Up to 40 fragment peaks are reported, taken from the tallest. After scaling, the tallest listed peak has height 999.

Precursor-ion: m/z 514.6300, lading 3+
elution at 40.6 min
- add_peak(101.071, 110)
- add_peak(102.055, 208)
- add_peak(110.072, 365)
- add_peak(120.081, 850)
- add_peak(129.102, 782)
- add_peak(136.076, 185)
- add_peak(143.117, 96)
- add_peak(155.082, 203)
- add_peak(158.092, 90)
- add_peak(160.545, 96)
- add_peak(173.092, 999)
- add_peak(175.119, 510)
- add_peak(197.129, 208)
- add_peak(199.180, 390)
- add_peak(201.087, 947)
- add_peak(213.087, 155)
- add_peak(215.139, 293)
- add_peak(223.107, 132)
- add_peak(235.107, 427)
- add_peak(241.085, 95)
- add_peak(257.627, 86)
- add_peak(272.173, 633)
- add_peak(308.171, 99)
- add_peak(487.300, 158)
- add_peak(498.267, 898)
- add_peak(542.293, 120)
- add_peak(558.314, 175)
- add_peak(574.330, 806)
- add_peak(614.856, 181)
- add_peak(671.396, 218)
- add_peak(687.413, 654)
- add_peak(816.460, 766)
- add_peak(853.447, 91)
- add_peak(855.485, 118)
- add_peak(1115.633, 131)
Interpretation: AEILNGKEISAQIR
How sure: near certain
Also possible: none
Modified residues: none | Molecular formula: C66H116N20O22 | Matched intensity: 48% | Bonds covered: 8 of 13 | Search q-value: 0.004 | Protein: C-1-tetrahydrofolate synthase, cytoplasmic (MTHFD1, P11586) | Location: 4-17 | Organism: Homo sapiens | Cleavage: one end was not made by the enzyme
Ions assigned: a2+ (173.092) | b2+ (201.087) | y5+ (574.330) | y7+ (816.460) | y6+ (687.413) | y1+ (175.119) | y12++ (671.396) | E immonium (102.055) | y11++ (614.856) | y10++ (558.314) | y4+ (487.300) | y10+ (1115.633) | Q immonium (101.071) | y1-NH3+ (158.092)

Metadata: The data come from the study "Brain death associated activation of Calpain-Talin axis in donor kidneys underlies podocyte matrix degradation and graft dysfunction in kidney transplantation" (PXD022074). Species of origin: Homo sapiens. Experimental condition: run type: fraction series; material: kidney cortex biopsy, pooled; fraction: gel slice 07. Proteolytic enzyme: trypsin. The spectra were recorded on Q Exactive HF.